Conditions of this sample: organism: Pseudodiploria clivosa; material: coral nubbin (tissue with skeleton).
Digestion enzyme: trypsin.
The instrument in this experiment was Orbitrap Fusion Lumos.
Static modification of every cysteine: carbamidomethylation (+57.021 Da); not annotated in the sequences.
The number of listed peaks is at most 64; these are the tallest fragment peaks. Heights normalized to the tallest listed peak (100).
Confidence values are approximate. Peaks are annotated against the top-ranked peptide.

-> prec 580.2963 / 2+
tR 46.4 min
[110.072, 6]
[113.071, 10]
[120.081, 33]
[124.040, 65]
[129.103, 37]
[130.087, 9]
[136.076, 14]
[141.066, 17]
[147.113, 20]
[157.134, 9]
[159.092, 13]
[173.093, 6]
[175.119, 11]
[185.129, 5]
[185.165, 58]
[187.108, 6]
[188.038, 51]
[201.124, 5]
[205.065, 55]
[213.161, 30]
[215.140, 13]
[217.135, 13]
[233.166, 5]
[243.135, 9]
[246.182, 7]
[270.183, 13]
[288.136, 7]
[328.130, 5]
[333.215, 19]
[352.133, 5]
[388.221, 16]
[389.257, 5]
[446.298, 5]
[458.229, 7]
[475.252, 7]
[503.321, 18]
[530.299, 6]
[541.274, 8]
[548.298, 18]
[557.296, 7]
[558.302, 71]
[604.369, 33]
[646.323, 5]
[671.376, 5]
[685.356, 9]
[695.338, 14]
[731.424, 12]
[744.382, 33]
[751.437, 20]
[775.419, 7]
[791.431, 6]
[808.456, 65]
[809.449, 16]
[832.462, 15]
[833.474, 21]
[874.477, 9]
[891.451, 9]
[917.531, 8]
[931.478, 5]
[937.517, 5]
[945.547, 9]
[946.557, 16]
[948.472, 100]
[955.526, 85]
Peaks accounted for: 147.113 = y1; 246.182 = y2; 333.215 = y3; 446.298 = y4; 503.321 = y5; 604.369 = y6; 751.437 = y7; 808.456 = y8; 955.526 = y9; 205.065 = b2; 352.133 = b3; 129.103 = y1-H2O; 130.087 = y1-NH3; 791.431 = y8-NH3; 937.517 = y9-H2O; 141.066 = b2-CH4SO; 288.136 = b3-CH4SO; 548.298 = p-CH4SO++; 120.081 = imm. F
Sequences that fit:
- GM[Oxidation]FGFTGLSVK: 99%
PTMs: oxidation on M2; Calculated monoisotopic mass: 1158.5743 Da; Error: +3.2 ppm; Intensity explained: 38%; Bond coverage: 9 of 10; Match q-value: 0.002